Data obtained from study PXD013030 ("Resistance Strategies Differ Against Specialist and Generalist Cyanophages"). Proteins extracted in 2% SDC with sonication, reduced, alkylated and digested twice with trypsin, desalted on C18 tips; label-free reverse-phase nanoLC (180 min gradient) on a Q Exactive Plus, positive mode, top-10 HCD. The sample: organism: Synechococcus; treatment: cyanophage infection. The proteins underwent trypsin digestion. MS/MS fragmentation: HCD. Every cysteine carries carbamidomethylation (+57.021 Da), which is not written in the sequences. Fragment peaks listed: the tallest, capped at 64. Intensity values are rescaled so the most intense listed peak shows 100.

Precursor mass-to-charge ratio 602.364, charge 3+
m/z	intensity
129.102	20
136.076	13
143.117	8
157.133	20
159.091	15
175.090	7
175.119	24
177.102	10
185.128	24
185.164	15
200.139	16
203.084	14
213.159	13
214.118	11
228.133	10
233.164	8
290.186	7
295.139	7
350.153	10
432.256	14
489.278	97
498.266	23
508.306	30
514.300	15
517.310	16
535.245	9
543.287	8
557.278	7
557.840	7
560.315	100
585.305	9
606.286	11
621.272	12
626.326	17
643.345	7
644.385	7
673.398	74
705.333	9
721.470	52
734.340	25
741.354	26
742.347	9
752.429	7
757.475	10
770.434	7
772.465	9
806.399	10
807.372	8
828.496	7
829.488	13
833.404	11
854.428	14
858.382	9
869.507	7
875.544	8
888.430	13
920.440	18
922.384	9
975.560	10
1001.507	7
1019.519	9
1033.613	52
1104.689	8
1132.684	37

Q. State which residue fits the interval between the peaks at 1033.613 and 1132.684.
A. Spacing 99.071 -> valine (V), residue mass 99.068.

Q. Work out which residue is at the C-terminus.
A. Arginine (R)

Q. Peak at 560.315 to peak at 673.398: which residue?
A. A gap of 113.083 fits leucine or isoleucine (L/I), residue mass 113.084.

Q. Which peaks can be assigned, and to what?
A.
| m/z | ion |
|---|---|
| 175.119 | y1 +R |
| 432.256 | y4 +GSI |
| 489.278 | y5 +G |
| 560.315 | y6 +A |
| 673.398 | y7 +I |
| 772.465 | y8 +V |
| 829.488 | y9 +G |
| 213.159 | b2 +VL |
| 721.470 | b7 |
| 875.544 | b9 +PG |
| 1033.613 | b11 +TG |
| 517.310 | b11^2 |
| 1132.684 | b12 +V |
| 543.287 | y6-NH3 |
| 233.164 | b4-NH3^2 |
| 508.306 | b11-H2O^2 |
| 557.840 | b12-H2O^2 |
| 185.164 | a2 |
| 1104.689 | a12 |
| 157.133 | IA-CO internal |
| 185.128 | IA internal |

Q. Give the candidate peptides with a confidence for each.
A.
- VLIRPAAPGTGVIAGGSIR [firm, 99%]

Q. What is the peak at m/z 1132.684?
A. Assignment for m/z 1132.684: b12, i.e. the first 12 residues (VLIRPAAPGTGV), charge 1+.

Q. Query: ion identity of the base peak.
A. The annotation at m/z 560.315 is y6, which stands for the last 6 residues (AGGSIR), charge 1+.

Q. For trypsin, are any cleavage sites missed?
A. No site was missed.